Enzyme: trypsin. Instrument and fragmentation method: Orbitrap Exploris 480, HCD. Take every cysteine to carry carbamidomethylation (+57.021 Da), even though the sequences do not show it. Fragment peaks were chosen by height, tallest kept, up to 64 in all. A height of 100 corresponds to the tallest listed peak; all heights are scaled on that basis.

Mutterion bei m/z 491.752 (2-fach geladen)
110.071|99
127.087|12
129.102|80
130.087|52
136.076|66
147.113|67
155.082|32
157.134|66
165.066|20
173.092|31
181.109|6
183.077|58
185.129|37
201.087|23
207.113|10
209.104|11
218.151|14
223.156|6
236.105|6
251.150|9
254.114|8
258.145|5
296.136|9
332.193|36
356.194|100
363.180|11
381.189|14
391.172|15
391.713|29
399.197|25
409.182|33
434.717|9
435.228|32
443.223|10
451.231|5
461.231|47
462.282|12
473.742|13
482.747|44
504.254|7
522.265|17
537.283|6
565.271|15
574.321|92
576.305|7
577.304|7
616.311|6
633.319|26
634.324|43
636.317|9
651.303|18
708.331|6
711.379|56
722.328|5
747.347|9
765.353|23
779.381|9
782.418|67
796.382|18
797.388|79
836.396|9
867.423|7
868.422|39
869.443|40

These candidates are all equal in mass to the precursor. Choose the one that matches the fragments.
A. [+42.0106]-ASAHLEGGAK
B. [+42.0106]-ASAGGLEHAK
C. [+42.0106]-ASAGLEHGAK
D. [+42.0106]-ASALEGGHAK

Select A ([+42.0106]-ASAHLEGGAK).

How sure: probable
Ions assigned: 147.113 y1 | 218.151 y2 | 332.193 y4 | 461.231 y5 | 574.321 y6 | 711.379 y7 | 356.194 y7^2 | 782.418 y8 | 391.713 y8^2 | 869.443 y9 | 435.228 y9^2 | 201.087 b2 | 409.182 b4 | 522.265 b5 | 651.303 b6 | 708.331 b7 | 765.353 b8 | 836.396 b9 | 129.102 y1-18 | 130.087 y1-17 | 258.145 y3-17 | 443.223 y5-18 | 183.077 b2-18 | 254.114 b3-18 | 391.172 b4-18 | 504.254 b5-18 | 747.347 b8-18 | 173.092 a2 | 381.189 a4 | 482.747 prec-18^2 | 181.109 int. AH-28 | 209.104 int. AH | 223.156 int. HL-28 | 251.150 int. HL | 296.136 int. SAH | 451.231 int. AHLE | 110.071 imm. H